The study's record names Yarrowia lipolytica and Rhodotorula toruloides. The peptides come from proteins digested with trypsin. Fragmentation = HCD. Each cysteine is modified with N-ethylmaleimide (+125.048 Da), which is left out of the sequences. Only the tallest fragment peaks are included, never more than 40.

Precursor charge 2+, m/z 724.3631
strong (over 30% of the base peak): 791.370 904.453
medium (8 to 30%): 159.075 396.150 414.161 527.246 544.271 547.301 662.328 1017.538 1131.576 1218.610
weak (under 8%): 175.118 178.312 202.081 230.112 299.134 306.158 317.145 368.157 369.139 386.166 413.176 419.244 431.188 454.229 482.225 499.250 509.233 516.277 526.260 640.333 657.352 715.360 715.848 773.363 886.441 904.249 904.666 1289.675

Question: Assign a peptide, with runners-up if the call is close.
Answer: TGASNILEDGAIMR - 0.99

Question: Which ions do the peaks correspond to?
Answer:
ion	m/z
b2	159.075
y1	175.118
internal SN	202.081
b3	230.112
b4-H2O	299.134
y2	306.158
b4	317.145
b5-H2O	413.176
b5-NH3	414.161
y3	419.244
b5	431.188
a6	516.277
b6-H2O	526.260
b6-NH3	527.246
b6	544.271
y5	547.301
b7-NH3	640.333
b7	657.352
y6	662.328
precursor-H2O²⁺	715.360
precursor-NH3²⁺	715.848
y7-H2O	773.363
y7	791.370
y8-H2O	886.441
y8	904.453
y9	1017.538
y10	1131.576
y11	1218.610

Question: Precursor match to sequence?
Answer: The deviation from the calculated m/z of 724.3641 is -1.4 ppm.